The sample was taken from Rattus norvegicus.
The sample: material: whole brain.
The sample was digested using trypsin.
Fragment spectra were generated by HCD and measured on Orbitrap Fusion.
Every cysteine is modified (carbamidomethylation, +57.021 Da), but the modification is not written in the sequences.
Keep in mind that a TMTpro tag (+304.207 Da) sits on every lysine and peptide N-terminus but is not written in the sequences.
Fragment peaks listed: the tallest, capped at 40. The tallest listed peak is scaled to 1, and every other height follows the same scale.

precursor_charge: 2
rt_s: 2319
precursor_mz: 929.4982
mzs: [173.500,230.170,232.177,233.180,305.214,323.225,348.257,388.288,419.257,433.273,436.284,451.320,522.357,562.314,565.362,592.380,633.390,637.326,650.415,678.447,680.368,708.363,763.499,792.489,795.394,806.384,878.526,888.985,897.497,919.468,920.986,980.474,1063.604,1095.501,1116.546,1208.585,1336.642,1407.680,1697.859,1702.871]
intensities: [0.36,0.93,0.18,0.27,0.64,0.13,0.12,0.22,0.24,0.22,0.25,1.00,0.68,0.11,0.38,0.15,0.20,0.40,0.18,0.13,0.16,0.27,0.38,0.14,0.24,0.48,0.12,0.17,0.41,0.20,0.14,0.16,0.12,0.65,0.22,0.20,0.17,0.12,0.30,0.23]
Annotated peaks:
  451.320 y1
  565.362 y2
  678.447 y3
  792.489 y4
  433.273 b1
  562.314 b2
  806.384 b4
  919.468 b5
  1407.680 b9
  1116.546 b7-CH4SO
  897.497 precursor-CH4SO^2
  920.986 precursor-NH3^2
  305.214 tag ion
Hits: {"QEEDLM[Oxidation]NINK": "secure, 99%"}
PTMs: oxidation on M6; Theoretical neutral mass: 1856.9799 Da; Intensity explained: 36%; From protein: Serpin family F member 2 (Serpinf2, A0A8I6AQI7); Measured neutral mass: 1856.982 Da; Order taken from the database: E3-D4